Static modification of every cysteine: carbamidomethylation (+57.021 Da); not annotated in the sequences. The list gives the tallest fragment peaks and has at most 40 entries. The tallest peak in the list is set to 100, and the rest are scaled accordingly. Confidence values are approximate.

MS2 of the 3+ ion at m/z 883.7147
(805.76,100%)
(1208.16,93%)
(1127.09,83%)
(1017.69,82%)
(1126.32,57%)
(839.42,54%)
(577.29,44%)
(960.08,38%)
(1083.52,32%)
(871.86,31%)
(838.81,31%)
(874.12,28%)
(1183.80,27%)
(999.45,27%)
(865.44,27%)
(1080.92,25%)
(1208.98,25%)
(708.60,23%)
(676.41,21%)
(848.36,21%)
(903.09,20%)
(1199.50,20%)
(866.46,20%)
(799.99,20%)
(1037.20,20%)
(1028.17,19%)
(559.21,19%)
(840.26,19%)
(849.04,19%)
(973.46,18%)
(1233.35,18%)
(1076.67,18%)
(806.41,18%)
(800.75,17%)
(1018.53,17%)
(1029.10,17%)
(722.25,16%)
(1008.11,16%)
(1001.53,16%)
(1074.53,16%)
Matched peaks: 577.29 y5, 676.41 y6, 839.42 y7, 999.45 y8, 838.81 y13^2+, 903.09 y14^2+, 960.08 y15^2+, 1017.69 y16^2+, 1126.32 y18^2+, 1208.16 y19^2+, 805.76 y19^3+, 973.46 b8, 1233.35 b10, 1037.20 b16^2+, 1080.92 b17^2+, 840.26 y7 iso1
Proposed peptides:
- SFYSMDNKPYCEQCYVSTLEK (99%)
Modifications: only the fixed ones
Elemental formula: C115H169N27O39S3
Monoisotopic mass: 2648.1233 Da
Error: -0.4 ppm
Explained intensity: 54%
Residues the ladder does not order: S1-F2, S4-M5, P9-Y10, C11-Q13, T18-K21

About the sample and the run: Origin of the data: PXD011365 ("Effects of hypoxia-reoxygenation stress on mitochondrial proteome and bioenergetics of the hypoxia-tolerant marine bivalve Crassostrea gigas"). Species sampled: Magallana gigas. Recorded for this sample: material: gill mitochondria; extract: phosphoprotein-enriched mitochondrial proteins. The protease used was trypsin. MS2 resolution: low (0.5 m/z tolerance).